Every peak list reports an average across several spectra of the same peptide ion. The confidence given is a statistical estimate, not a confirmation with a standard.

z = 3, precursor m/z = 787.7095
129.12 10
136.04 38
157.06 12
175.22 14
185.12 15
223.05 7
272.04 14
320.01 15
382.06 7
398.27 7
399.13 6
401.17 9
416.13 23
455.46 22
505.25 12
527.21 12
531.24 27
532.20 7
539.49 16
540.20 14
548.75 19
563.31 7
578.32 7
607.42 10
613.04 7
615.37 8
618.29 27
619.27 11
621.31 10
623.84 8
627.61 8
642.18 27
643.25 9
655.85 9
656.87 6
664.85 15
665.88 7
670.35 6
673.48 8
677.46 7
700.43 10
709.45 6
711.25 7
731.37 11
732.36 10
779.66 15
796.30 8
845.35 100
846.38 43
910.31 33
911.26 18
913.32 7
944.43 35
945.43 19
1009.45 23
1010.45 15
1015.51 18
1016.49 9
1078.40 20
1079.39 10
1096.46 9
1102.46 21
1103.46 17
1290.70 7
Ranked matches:
1) M(ox)LHEDPGNVSYSAVGGLSDQIR 0.99
PTMs: oxidation on M1
Chemical formula: C99H157N29O36S
Theoretical neutral mass: 2360.1067 Da
Share of listed intensity explained: 69%
Cleavages seen: 14 of 21
Peaks accounted for: 136.04 Y immonium, 157.06 y1-H2O, 416.13 y3, 505.25 b9^2+, 527.21 b4, 531.24 y4, 532.20 y4 isotope, 548.75 b10^2+, 618.29 y5, 619.27 y5 isotope, 621.31 b11-H2O^2+, 642.18 b5, 643.25 b5 isotope, 664.85 b12-H2O^2+, 700.43 b13-H2O^2+, 709.45 b13^2+, 711.25 a6, 731.37 y6, 796.30 b7, 845.35 y8, 846.38 y8 isotope, 910.31 b8, 911.26 b8 isotope, 944.43 y9, 945.43 y9 isotope, 1009.45 b9, 1010.45 b9 isotope, 1015.51 y10, 1016.49 y10 isotope, 1078.40 b10-H2O, 1096.46 b10, 1102.46 y11, 1103.46 y11 isotope

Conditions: The sample is from Zea mays. Peptide fragmentation: HCD. Low-resolution MS/MS; allow 0.5 m/z on fragment masses.